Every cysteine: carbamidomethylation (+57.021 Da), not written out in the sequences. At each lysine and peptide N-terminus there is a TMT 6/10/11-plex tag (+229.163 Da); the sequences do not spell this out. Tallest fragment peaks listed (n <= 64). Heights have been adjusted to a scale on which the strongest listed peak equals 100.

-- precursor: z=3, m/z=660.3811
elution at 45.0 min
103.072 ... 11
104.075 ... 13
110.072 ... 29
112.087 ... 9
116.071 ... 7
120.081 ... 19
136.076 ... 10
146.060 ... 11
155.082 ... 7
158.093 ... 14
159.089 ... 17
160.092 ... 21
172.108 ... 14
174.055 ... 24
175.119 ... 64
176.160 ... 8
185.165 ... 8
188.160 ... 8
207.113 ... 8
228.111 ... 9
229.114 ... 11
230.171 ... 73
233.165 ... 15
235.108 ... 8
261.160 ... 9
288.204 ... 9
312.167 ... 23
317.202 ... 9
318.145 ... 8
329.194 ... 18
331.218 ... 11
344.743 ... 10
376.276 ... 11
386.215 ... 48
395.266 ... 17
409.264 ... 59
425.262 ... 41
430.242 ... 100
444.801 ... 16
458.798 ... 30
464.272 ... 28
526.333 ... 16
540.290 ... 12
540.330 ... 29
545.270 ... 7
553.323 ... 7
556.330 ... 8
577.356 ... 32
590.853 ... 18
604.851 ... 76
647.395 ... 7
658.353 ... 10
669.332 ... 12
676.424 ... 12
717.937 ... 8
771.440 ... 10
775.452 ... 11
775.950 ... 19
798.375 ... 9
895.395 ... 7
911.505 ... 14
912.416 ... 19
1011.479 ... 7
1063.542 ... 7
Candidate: TKEVYELLDTPGR
Estimated confidence: 0.99
Alternatives: none
Calculated mass: 1978.1141 Da; Error: +3.7 ppm; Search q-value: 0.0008; From protein: Bifunctional phosphoribosylaminoimidazole carboxylase/phosphoribosylaminoimidazole succinocarboxamide synthetase (Paics, Q9DCL9); Taxon: Mus musculus; Precursor neutral mass: 1978.121 Da
Peak labels: {"y1 +R": 175.119, "y3 +PG": 329.194, "y4 +T": 430.242, "y5 +D": 545.270, "y6 +L": 658.353, "y7 +L": 771.440, "y9 +YE": 1063.542, "b1 +T": 331.218, "b2²⁺ +K": 344.743, "b3²⁺ +E": 409.264, "b4²⁺ +V": 458.798, "b5²⁺ +Y": 540.330, "b6²⁺ +E": 604.851, "b8²⁺ +LL": 717.937, "b9²⁺ +D": 775.452, "y1-NH3": 158.093, "y3-NH3": 312.167, "y4-NH3²⁺": 207.113, "int PG": 155.082, "immonium R-NH3": 112.087, "immonium Y": 136.076, "intact tag": 230.171, "b9²⁺ 13C": 775.950}

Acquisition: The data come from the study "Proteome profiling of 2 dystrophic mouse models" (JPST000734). In terms of species, the sample is from Mus musculus. The digesting enzyme was trypsin. The instrument was Q Exactive, and the fragmentation method was HCD.